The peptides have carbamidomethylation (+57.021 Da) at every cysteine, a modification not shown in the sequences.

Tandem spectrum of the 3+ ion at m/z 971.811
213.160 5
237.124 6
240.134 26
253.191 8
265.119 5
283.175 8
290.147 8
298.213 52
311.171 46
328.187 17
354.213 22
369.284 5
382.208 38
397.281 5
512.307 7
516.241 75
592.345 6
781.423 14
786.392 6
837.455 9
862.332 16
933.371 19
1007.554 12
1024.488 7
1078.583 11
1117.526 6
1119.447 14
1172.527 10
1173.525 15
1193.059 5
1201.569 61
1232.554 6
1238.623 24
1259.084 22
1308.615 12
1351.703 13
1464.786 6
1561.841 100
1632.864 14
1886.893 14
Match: ALLVDPAGEGRPIQYTLWACADPEDR
Probability correct: 90%
Other candidates: none close
Calculated monoisotopic mass: 2912.4127 Da
Bond coverage: 11 of 25
Source protein: Lipoprotein (MXAN_0822, Q1DE38)
Taxon: Myxococcus xanthus
Explained peaks: 213.160 = int(LV), 237.124 = int(YT-CO), 265.119 = int(YT), 290.147 = y2, 298.213 = b3, 328.187 = int(LVD), 369.284 = a4, 397.281 = b4, 512.307 = b5, 516.241 = y4, 862.332 = y7, 933.371 = y8, 1024.488 = y17 2+, 1117.526 = y19 2+, 1119.447 = y9, 1193.059 = y21-NH3 2+, 1201.569 = y21 2+, 1232.554 = y10, 1259.084 = y22 2+, 1308.615 = y23 2+

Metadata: Organism(s): Myxococcus xanthus DK 1622. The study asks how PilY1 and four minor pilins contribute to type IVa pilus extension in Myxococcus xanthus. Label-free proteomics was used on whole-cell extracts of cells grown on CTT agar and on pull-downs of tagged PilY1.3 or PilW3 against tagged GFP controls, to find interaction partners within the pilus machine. Sample details: strain: DK1622 derivative. Proteolysis: trypsin. Run on Q Exactive.